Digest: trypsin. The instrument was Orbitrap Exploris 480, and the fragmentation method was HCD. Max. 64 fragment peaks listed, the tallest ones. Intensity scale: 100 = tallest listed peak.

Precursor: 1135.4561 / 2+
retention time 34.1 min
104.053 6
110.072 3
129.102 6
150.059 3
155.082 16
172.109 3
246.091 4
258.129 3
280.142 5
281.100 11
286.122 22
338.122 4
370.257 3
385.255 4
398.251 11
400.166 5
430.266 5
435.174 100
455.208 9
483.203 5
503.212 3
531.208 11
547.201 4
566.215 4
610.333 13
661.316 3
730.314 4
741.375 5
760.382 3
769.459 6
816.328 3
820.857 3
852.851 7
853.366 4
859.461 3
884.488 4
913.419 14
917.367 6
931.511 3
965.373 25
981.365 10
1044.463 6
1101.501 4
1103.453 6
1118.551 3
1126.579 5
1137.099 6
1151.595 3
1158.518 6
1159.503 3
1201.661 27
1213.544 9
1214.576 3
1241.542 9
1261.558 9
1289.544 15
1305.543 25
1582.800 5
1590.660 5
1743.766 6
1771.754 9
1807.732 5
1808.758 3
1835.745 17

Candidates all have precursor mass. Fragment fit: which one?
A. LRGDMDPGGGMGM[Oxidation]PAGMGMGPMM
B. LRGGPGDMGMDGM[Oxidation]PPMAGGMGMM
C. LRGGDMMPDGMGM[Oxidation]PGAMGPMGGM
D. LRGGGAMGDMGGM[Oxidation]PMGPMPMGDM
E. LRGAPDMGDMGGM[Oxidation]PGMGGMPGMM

Chosen: E (LRGAPDMGDMGGM[Oxidation]PGMGGMPGMM). Compare the matched b and y ions: 7 for A, 3 for B, 2 for C, 1 for D and 17 for E.

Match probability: 0.95
Peak labels:
150.059 y1 +M
281.100 y2 +M
338.122 y3 +G
435.174 y4 +P
566.215 y5 +M
965.373 y10
398.251 b4
610.333 b6 +PD
741.375 b7 +M
913.419 b9 +GD
1044.463 b10 +M
1158.518 b12 +GG
1305.543 b13 +M[Oxidation]
730.314 b15^2 +PG
1590.660 b16 +M
852.851 b18^2 +GG
1835.745 b19 +M
1241.542 b13-CH4SO
1771.754 b19-CH4SO
370.257 a4
1103.453 p-CH4SO^2
155.082 internal-PG
246.091 internal-MGG
286.122 internal-PGM
400.166 internal-PGMGG
531.208 internal-PGMGGM
104.053 imm M